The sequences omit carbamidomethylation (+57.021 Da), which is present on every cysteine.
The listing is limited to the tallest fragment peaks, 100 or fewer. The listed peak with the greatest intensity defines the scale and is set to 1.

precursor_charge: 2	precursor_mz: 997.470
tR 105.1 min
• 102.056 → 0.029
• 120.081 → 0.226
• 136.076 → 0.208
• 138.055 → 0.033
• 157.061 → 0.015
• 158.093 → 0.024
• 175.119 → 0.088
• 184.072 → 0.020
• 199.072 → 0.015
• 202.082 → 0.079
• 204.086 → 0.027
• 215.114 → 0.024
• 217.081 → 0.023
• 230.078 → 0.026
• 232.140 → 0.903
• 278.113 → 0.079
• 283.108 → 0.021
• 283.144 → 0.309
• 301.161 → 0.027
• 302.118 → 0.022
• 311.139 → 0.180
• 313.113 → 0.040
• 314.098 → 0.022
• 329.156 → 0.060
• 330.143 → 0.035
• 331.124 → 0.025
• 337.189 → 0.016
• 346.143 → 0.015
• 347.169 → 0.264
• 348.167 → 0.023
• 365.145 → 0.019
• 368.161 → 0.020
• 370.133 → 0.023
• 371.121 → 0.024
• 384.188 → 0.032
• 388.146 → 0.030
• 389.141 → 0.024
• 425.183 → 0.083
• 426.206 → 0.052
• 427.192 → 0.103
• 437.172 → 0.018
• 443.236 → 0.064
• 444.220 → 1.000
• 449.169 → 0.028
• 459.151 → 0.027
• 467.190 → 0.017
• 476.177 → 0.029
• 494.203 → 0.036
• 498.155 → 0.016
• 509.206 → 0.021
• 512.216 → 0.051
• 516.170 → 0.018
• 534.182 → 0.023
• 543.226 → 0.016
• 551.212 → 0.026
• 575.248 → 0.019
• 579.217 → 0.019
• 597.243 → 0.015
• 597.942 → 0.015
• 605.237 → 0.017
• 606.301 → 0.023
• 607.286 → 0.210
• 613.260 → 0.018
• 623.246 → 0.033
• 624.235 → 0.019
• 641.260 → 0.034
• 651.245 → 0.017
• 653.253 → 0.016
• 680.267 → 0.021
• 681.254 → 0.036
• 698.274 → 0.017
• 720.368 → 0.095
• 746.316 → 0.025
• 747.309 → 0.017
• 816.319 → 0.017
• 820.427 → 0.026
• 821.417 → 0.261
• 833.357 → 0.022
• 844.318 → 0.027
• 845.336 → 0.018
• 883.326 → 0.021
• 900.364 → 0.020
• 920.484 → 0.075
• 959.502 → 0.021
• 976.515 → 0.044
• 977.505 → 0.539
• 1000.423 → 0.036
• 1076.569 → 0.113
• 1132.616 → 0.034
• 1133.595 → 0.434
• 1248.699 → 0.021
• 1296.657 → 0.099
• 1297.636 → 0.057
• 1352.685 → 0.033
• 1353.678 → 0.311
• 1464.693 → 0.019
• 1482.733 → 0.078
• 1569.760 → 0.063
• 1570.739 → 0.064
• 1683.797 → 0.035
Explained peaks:
- 175.12: y1+
- 232.14: y2+
- 347.17: y3+
- 444.22: y4+
- 607.29: y5+
- 720.37: y6+
- 821.42: y7+
- 920.48: y8+
- 977.51: y9+
- 1076.57: y10+
- 1133.60: y11+
- 1296.66: y12+
- 1353.68: y13+
- 1482.73: y14+
- 1569.76: y15+
- 1683.80: y16+
- 311.14: b2+
- 425.18: b3+
- 512.22: b4+
- 641.26: b5+
- 698.27: b6+
- 158.09: y1-NH3+
- 215.11: y2-NH3+
- 329.16: y3-H2O+
- 330.14: y3-NH3+
- 426.21: y4-H2O+
- 427.19: y4-NH3+
- 959.50: y9-H2O+
- 494.20: b4-H2O+
- 623.25: b5-H2O+
- 624.24: b5-NH3+
- 680.27: b6-H2O+
- 681.25: b6-NH3+
- 844.32: b7-NH3+
- 283.14: a2+
- 613.26: a5+
- 184.07: NS-H2O internal
- 199.07: SE-H2O internal
- 202.08: NS internal
- 217.08: SE internal
- 278.11: YN internal
- 313.11: NSE-H2O internal
- 331.12: NSE internal
- 365.15: YNS internal
- 388.15: NSEG internal
- 102.06: E immonium
- 120.08: F immonium
- 136.08: Y immonium
Ranked matches: {"FYNSEGYGVGVTLYPN(deam)GR": "99%"}
Formula: C91H128N22O29
Explained intensity: 84%
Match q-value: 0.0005
Protein's organism: Mus musculus
Precursor neutral mass: 1992.925 Da
Residues whose order the peaks leave open: F1-Y2

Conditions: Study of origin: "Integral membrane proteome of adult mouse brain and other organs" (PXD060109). Species of origin: Mus musculus. Digestion was done with trypsin.